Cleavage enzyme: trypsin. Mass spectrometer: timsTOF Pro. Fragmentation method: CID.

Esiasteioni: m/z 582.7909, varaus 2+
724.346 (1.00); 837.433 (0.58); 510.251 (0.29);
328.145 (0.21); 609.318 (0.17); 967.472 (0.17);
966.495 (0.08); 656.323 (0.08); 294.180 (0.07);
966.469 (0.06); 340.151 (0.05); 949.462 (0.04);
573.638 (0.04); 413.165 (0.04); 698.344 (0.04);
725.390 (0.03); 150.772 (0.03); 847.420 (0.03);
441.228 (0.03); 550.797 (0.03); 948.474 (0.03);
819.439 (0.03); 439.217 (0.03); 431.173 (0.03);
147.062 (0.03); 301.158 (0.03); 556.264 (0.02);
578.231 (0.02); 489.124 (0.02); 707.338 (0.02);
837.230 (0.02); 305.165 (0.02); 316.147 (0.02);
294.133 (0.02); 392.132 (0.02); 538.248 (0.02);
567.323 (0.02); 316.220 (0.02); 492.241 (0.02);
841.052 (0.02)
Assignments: 294.180: y2 +FK, 510.251: y4 +TD, 609.318: y5 +V, 305.165: y5++, 724.346: y6 +D, 837.433: y7 +I, 966.469: y8 +E, 328.145: b3 +(+27.99)-GLE, 441.228: b4 +I, 556.264: b5 +D, 492.241: y4-H2O, 819.439: y7-H2O, 948.474: y8-H2O, 949.462: y8-NH3, 538.248: b5-H2O, 316.147: internal-DVT, 431.173: internal-DVTD
Interpretation: (+27.99)-GLEIDVTDFK
Conf.: 85%
Chemical formula: C52H81N11O19
Precursor error: -3.2 ppm
Bond coverage: 6 of 9
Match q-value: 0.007
Residues the ladder does not order: G1-L2, T7-D8, F9-K10